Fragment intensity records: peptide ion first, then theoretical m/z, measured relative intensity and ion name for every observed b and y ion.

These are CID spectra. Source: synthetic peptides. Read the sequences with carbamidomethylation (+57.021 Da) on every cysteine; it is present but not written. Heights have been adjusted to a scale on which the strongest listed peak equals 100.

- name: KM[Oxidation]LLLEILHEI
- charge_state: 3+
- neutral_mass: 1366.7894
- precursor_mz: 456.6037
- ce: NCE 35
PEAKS
132.1019 <1%> y_1
195.1145 <1%> b_3^2
256.1474 <2%> y_4^2
261.1445 <5%> y_2
276.1376 <1%> b_2
308.1985 <20%> b_5^2
312.6894 <61%> y_5^2
372.7198 <70%> b_6^2
377.2107 <23%> y_6^2
389.2217 <5%> b_3
398.2034 <29%> y_3
429.2619 <94%> b_7^2
433.7527 <11%> y_7^2
485.8039 <19%> b_8^2
490.2948 <1%> y_8^2
502.3058 <49%> b_4
511.2875 <100%> y_4
546.8368 <1%> y_9^2
554.3334 <10%> b_9^2
615.3898 <42%> b_5
618.8547 <12%> b_10^2
620.3545 <2%> y_10^2
624.3715 <70%> y_5
744.4324 <54%> b_6
753.4141 <25%> y_6
857.5165 <6%> b_7
866.4982 <1%> y_7
970.6005 <1%> b_8
979.5823 <1%> y_8

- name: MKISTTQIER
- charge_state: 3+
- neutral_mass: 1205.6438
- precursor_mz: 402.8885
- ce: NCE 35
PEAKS
175.1190 <25%> y_1
187.1170 <5%> b_3^2
209.1264 <10%> y_3^2
230.6330 <2%> b_4^2
260.1427 <18%> b_2
273.1557 <21%> y_4^2
281.1569 <3%> b_5^2
304.1616 <39%> y_2
323.6796 <29%> y_5^2
331.6807 <28%> b_6^2
373.2268 <17%> b_3
374.2034 <35%> y_6^2
395.7100 <57%> b_7^2
417.2456 <100%> y_3
452.2520 <9%> b_8^2
460.2588 <9%> b_4
474.2614 <31%> y_8^2
516.7733 <8%> b_9^2
538.3090 <71%> y_9^2
545.3042 <87%> y_4
561.3065 <12%> b_5
646.3519 <4%> y_5
662.3542 <12%> b_6
747.3995 <1%> y_6
790.4128 <6%> b_7
834.4316 <1%> y_7
903.4968 <1%> b_8
947.5156 <1%> y_8

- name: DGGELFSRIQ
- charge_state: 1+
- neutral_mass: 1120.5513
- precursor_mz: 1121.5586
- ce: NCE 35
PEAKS
359.1198 <1%> b_4
416.2616 <1%> y_3
472.2038 <1%> b_5
503.2936 <1%> y_4
619.2722 <1%> b_6
650.3621 <1%> y_5
706.3043 <1%> b_7
763.4461 <12%> y_6
862.4053 <14%> b_8
892.4887 <1%> y_7
949.5101 <2%> y_8
975.4894 <10%> b_9
1006.5316 <100%> y_9

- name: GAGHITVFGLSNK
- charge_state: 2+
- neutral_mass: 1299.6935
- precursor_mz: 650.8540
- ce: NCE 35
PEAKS
186.0873 <1%> b_3
261.1557 <3%> y_2
323.1462 <17%> b_4
333.1845 <1%> y_6^2
348.1878 <11%> y_3
392.2110 <1%> b_8^2
420.7218 <1%> b_9^2
433.2425 <1%> y_8^2
436.2303 <42%> b_5
461.2718 <3%> y_4
477.2638 <1%> b_10^2
489.7846 <1%> y_9^2
518.2933 <18%> y_5
537.2780 <11%> b_6
558.3140 <27%> y_10^2
577.8013 <3%> b_12^2
586.8248 <21%> y_11^2
622.3433 <5%> y_12^2
636.3464 <18%> b_7
665.3617 <30%> y_6
764.4301 <21%> y_7
783.4148 <13%> b_8
840.4363 <5%> b_9
865.4778 <100%> y_8
953.5203 <18%> b_10
978.5618 <49%> y_9
1040.5524 <7%> b_11
1115.6207 <1%> y_10
1154.5953 <4%> b_12
1172.6422 <2%> y_11

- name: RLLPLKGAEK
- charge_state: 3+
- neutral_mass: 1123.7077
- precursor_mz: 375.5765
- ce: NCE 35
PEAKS
147.1128 <16%> y_1
174.0999 <1%> y_3^2
192.1419 <1%> b_3^2
202.6106 <1%> y_4^2
240.6683 <12%> b_4^2
266.6581 <12%> y_5^2
270.1924 <10%> b_2
276.1554 <4%> y_2
297.2103 <1%> b_5^2
323.2001 <3%> y_6^2
347.1925 <4%> y_3
361.2578 <2%> b_6^2
371.7265 <1%> y_7^2
383.2765 <100%> b_3
389.7685 <4%> b_7^2
404.2140 <98%> y_4
425.2871 <7%> b_8^2
428.2686 <1%> y_8^2
480.3293 <6%> b_4
484.8106 <1%> y_9^2
489.8084 <24%> b_9^2
532.3090 <34%> y_5
593.4133 <80%> b_5
645.3930 <5%> y_6
721.5083 <4%> b_6
742.4457 <4%> y_7
778.5298 <1%> b_7
849.5669 <1%> b_8
855.5298 <1%> y_8
968.6139 <1%> y_9

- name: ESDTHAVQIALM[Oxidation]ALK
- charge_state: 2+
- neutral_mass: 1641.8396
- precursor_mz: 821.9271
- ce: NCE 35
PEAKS
260.1969 <6%> y_2
331.2340 <10%> y_3
332.1089 <8%> b_3
388.2409 <2%> y_7^2
433.1565 <5%> b_4
452.2702 <2%> y_8^2
478.2694 <19%> y_4
491.2354 <3%> b_9^2
526.7540 <7%> b_10^2
537.3230 <2%> y_10^2
570.2155 <31%> b_5
583.2960 <8%> b_11^2
591.3535 <19%> y_5
605.8525 <47%> y_11^2
641.2526 <56%> b_6
656.3763 <60%> y_12^2
656.8137 <47%> b_12^2
662.3906 <51%> y_6
692.3323 <19%> b_13^2
713.8898 <19%> y_13^2
740.3210 <69%> b_7
748.8743 <12%> b_14^2
757.4058 <40%> y_14^2
775.4746 <44%> y_7
868.3795 <25%> b_8
903.5332 <87%> y_8
981.4636 <53%> b_9
1002.6016 <100%> y_9
1052.5007 <24%> b_10
1073.6387 <95%> y_10
1165.5848 <32%> b_11
1210.6976 <24%> y_11
1311.7454 <9%> y_12
1312.6201 <17%> b_12
1383.6573 <12%> b_13
1426.7722 <1%> y_13
1496.7413 <16%> b_14
1513.8043 <1%> y_14

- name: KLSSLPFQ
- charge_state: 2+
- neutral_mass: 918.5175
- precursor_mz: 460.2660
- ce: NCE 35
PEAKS
147.0764 <12%> y_1
208.6288 <1%> b_4^2
242.1863 <3%> b_2
265.1708 <1%> b_5^2
294.1448 <6%> y_2
313.6972 <2%> b_6^2
329.2183 <5%> b_3
387.2314 <2%> b_7^2
391.1976 <100%> y_3
416.2504 <7%> b_4
504.2816 <7%> y_4
529.3344 <100%> b_5
591.3137 <4%> y_5
626.3872 <7%> b_6
678.3457 <6%> y_6
773.4556 <45%> b_7
791.4298 <1%> y_7